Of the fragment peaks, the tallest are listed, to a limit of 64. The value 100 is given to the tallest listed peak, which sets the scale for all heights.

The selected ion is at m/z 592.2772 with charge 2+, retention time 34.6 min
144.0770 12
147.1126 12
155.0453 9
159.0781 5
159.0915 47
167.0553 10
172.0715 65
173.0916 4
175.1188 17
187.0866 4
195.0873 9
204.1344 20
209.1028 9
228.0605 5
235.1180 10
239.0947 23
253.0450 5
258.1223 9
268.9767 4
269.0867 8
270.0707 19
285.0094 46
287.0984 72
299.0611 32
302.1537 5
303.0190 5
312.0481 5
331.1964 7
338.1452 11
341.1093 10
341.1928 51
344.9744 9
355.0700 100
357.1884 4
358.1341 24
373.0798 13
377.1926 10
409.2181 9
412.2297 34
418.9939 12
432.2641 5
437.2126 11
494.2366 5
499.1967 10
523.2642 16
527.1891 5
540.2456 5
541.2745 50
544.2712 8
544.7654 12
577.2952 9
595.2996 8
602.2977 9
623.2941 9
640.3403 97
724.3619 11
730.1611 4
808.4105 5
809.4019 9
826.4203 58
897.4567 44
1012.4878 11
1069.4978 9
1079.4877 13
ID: NGDAWVEAHGK
Certainty: firm, 99%
Monoisotopic mass: 1182.5418 Da
Precursor neutral mass: 1182.540 Da
Residues whose order the peaks leave open: none
Fragment annotation:
a2	144.08
y1	147.11
b2-NH3	155.05
immonium W	159.09
b2	172.07
HG internal	195.09
y2	204.13
AH internal	209.10
AW internal	258.12
b3-H2O	269.09
b3-NH3	270.07
b3	287.10
EAH internal	338.15
b4-NH3	341.11
y3	341.19
b4	358.13
y4	412.23
VEAH internal	437.21
y5-H2O	523.26
b5-NH3	527.19
y5	541.27
y6	640.34
y7-H2O	808.41
y7	826.42
y8	897.46
y9	1012.49
y10	1069.50

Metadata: Material from Homo sapiens was analysed. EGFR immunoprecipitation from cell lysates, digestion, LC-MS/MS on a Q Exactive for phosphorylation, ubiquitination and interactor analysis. The sample: material: cells; genotype: wild type EGFR; extract: EGFR immunoprecipitate; method: AP-MS, Q Exactive. The spectra were recorded with HCD fragmentation.